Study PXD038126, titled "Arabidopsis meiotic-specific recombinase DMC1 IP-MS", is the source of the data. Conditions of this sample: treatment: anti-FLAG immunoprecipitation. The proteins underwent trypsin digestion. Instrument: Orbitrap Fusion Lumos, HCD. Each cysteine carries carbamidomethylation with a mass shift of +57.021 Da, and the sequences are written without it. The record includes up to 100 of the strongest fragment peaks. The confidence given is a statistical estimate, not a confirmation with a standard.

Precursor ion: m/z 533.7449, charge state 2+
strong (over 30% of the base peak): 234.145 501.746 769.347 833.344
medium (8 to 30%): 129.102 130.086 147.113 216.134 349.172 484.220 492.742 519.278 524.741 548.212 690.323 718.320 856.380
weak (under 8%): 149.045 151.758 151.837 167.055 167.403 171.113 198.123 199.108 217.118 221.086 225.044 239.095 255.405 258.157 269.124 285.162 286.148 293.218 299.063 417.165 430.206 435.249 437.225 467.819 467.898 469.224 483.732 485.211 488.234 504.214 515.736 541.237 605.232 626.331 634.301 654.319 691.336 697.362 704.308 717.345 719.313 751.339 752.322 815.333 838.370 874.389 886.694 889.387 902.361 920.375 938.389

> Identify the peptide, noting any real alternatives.
ERM[Oxidation]DGIDSK, probability 99%

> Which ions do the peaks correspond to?
129.102	y1-H2O
130.086	y1-NH3
147.113	y1
171.113	int GI
216.134	y2-H2O
217.118	y2-NH3
234.145	y2
258.157	a2
269.124	b2-NH3
286.148	b2
349.172	y3
437.225	y8-CH4SO^2
469.224	y8^2
501.746	p-CH4SO^2
519.278	y5
524.741	p-H2O^2
541.237	b5-CH4SO
548.212	b4
605.232	b5
634.301	y6
654.319	b6-CH4SO
690.323	a6
717.345	y7-CH4SO
718.320	b6
769.347	b7-CH4SO
815.333	b7-H2O
833.344	b7
856.380	b8-CH4SO
902.361	b8-H2O
920.375	b8

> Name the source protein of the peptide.
Glutamate--tRNA ligase, cytoplasmic (At5g26710, O82462), residues 318 to 326; the same sequence is also encoded elsewhere (other genes: 3).

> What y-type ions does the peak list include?
y1, y2, y3, y5, y6 and y8.